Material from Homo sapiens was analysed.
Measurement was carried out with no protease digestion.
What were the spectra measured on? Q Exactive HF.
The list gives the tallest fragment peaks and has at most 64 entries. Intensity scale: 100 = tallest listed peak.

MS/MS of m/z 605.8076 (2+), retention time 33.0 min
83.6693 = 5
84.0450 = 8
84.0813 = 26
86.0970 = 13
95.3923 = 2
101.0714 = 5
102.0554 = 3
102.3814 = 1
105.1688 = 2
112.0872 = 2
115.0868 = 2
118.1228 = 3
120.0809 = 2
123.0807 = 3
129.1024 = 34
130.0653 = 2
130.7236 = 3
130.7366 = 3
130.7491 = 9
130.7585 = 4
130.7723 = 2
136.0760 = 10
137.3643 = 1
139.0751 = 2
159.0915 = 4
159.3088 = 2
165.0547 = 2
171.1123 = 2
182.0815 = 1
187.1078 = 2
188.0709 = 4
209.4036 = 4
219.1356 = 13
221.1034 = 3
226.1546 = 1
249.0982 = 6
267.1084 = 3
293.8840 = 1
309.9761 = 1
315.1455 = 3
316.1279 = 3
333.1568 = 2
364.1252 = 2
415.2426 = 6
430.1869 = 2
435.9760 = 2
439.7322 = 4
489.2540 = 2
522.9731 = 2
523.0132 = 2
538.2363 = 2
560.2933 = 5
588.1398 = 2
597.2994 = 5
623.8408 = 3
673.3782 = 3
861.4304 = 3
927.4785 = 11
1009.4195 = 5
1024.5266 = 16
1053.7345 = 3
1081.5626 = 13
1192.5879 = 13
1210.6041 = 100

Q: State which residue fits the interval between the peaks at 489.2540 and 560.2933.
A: For a gap of 71.0393, the match is alanine (A), with residue mass 71.0371.

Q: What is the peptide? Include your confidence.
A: EHDRIARQW (confidence 0.99)

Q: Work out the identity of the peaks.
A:
1210.60 → parent
86.10 → Imm-L/I
1081.56 → y8
927.48 → y7-NH3
84.05 → Imm-E-H2O
249.10 → b2-H2O
415.24 → y6^2+
597.30 → parent-NH3^2+
560.29 → y4
101.07 → Imm-Q
439.73 → b7^2+
159.09 → Imm-W
316.13 → y2-NH3
673.38 → y5
267.11 → b2
861.43 → b7-NH3
315.15 → y2-H2O
102.06 → a1
489.25 → y3
364.13 → b3-H2O
333.16 → y2
538.24 → b4
112.09 → Imm-R-NH3

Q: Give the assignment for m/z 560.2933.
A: That peak, m/z 560.2933, is y4: the last 4 residues (ARQW), charge 1+.

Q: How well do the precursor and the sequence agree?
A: Error in ppm: +0.3 (calculated m/z 605.8074).

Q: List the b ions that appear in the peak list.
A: b2, b4 and b7.

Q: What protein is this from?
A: Ubiquitin-conjugating enzyme E2 E3 (UBE2E3, Q969T4), residues 193 to 201.